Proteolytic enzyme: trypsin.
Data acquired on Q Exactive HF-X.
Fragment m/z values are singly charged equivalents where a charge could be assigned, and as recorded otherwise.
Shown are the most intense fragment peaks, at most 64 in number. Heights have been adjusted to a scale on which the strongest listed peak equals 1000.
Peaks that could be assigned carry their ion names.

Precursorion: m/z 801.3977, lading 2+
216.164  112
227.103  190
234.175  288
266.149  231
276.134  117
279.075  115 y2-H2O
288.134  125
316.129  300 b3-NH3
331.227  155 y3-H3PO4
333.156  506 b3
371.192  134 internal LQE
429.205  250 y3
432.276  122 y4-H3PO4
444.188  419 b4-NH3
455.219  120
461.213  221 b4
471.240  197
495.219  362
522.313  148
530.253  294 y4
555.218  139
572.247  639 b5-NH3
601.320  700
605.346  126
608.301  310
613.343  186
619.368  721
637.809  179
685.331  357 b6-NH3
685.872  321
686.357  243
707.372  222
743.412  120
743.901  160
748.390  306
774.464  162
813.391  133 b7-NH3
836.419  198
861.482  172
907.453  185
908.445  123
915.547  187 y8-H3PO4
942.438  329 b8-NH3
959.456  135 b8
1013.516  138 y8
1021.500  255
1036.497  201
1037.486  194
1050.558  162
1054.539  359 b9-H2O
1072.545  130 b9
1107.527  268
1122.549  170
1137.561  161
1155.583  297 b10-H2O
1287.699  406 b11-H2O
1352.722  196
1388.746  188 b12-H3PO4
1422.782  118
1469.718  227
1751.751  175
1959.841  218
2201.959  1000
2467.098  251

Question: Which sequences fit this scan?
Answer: QGFQQLQELTK(+4.03)T(+79.97)P (high, 99%)

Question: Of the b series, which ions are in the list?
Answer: b3, b4, b8 and b9.

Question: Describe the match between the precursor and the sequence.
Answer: Error in ppm: +0.5 (calculated m/z 801.3973).